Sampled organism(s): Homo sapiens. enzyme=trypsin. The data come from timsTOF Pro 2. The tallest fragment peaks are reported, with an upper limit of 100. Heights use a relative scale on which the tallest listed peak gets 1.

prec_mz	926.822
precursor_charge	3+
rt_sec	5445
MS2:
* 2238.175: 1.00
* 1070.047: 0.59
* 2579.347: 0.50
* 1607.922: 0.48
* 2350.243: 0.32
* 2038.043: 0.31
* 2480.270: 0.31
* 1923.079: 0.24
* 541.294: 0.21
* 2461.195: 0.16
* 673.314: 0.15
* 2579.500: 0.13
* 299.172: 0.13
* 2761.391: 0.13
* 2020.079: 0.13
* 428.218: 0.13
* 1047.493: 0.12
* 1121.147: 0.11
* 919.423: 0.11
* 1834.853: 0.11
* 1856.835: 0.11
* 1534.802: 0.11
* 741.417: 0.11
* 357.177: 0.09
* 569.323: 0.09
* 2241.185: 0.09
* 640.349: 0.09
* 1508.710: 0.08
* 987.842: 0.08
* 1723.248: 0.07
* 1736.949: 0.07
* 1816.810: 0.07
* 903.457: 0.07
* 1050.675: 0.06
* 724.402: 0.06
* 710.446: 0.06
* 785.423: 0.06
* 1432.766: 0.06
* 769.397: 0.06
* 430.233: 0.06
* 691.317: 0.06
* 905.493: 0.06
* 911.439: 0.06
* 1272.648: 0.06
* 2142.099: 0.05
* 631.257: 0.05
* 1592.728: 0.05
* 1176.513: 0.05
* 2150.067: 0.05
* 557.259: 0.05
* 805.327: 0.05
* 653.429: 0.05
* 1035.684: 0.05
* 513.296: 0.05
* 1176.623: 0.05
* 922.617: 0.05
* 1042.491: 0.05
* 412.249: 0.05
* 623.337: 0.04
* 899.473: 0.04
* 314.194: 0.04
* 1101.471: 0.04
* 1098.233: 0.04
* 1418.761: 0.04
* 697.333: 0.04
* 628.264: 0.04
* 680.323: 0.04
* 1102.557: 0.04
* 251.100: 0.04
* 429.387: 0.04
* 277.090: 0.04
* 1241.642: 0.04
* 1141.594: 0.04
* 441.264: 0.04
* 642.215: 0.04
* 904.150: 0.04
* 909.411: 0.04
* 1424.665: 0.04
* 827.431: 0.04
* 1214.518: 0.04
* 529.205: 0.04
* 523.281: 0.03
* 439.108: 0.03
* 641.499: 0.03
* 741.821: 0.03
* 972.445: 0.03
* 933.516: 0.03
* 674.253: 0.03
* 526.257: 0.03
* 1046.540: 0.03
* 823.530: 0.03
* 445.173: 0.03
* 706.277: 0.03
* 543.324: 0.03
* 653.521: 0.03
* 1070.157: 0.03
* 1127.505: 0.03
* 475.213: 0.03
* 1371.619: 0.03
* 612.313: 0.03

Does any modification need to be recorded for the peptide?
Reportable modification: yes; oxidation on M15.

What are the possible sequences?
AQVEIVTDGEEPAEM[Oxidation]IQVLGPKPALK [0.99]

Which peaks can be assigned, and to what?
653.429,y6+
710.446,y7+ +G
823.530,y8+ +L
922.617,y9+ +V
1050.675,y10+ +Q
1607.922,y15+
1736.949,y16+ +E
933.516,y17++ +E
2038.043,y19+ +DG
1070.047,y20++ +T
2238.175,y21+ +V
2480.270,y23+ +EI
827.431,y23+++
2579.347,y24+ +V
299.172,b3+ +AQV
428.218,b4+ +E
541.294,b5+ +I
741.417,b7+ +VT
1042.491,b10+ +DGE
1856.835,b17+
2020.079,y19-H2O+
523.281,b5-H2O+
623.337,b6-NH3+
724.402,b7-NH3+
513.296,a5+
357.177,QVE internal
445.173,PAEM[Oxidation] internal